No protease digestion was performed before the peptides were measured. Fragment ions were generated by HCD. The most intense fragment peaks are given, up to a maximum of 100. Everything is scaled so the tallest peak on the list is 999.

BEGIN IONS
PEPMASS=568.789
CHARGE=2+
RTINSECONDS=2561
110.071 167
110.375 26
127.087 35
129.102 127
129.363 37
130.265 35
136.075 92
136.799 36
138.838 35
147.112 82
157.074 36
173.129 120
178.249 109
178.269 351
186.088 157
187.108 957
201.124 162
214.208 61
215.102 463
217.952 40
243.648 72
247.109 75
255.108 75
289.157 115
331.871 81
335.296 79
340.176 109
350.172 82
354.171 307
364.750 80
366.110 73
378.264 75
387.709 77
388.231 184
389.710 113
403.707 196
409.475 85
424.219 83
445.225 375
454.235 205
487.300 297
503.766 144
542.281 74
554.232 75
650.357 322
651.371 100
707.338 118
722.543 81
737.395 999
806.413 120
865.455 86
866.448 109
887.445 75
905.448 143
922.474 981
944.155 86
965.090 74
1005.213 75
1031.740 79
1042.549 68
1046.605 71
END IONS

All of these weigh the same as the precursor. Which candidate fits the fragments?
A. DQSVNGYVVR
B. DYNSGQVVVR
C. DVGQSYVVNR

C, DVGQSYVVNR. Tally of matched b and y ions: 0 for A, 0 for B and 8 for C.

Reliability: high, 99%
Fragment matches: 136.075 immonium Y, 186.088 internal GQ, 187.108 a2, 215.102 b2, 289.157 y2, 350.172 internal SYV, 388.231 y3, 424.219 y7-H2O^2, 487.300 y4, 650.357 y5, 737.395 y6, 865.455 y7, 905.448 y8-NH3, 922.474 y8